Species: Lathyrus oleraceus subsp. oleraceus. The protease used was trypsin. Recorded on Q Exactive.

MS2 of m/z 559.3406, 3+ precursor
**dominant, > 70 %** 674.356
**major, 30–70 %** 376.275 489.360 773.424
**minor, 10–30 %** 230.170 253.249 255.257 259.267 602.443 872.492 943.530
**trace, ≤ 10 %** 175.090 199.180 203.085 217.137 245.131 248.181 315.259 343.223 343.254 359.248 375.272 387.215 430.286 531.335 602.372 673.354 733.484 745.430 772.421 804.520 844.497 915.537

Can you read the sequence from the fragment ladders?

Taking the precursor at m/z 559.3406 with its charge of 3+, we get a neutral mass of 1675.000 Da.

y ladder (C-terminus first), start = water + proton (19.018):
y1 376.275: +357.257 = K(+229.16)
y2 489.360: +113.085 = L/I
y3 602.443: +113.083 = L/I
y4 733.484: +131.041 = M
y5 804.520: +71.036 = A
Gap from the last y ion to MH+: 871.49 = an unresolved gap

b series, N-terminal end first, starting from the mass of a proton (1.007):
b1 343.254: +342.247 = L/I with the terminal +229.16
b2 430.286: +87.032 = S
b4 674.356: +244.070 = possibly D + E, or M(+15.99) + P
b5 773.424: +99.068 = V
b6 872.492: +99.068 = V
b7 943.530: +71.038 = A

These singly charged ions give only part of the sequence: (tmt)-LS{244.070}VVAMLLK(tmt). Leu and Ile weigh the same, so both are written L.

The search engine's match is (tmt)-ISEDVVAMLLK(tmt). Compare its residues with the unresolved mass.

244.070 = ED (calculated 244.070)
Whole peptide: calculated 1675.000 Da, measured 1675.000.

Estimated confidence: almost certain
Matched peaks: y1 (376.275) | y2 (489.360) | y3 (602.443) | y4 (733.484) | y5 (804.520) | b1 (343.254) | b2 (430.286) | b4 (674.356) | b5 (773.424) | b6 (872.492) | b7 (943.530) | y1-NH3 (359.248) | a1 (315.259) | a3 (531.335) | a5 (745.430) | a6 (844.497) | a7 (915.537) | internal AM-CO (175.090) | internal AM (203.085) | internal ML-CO (217.137) | internal ML (245.131) | intact tag (230.170)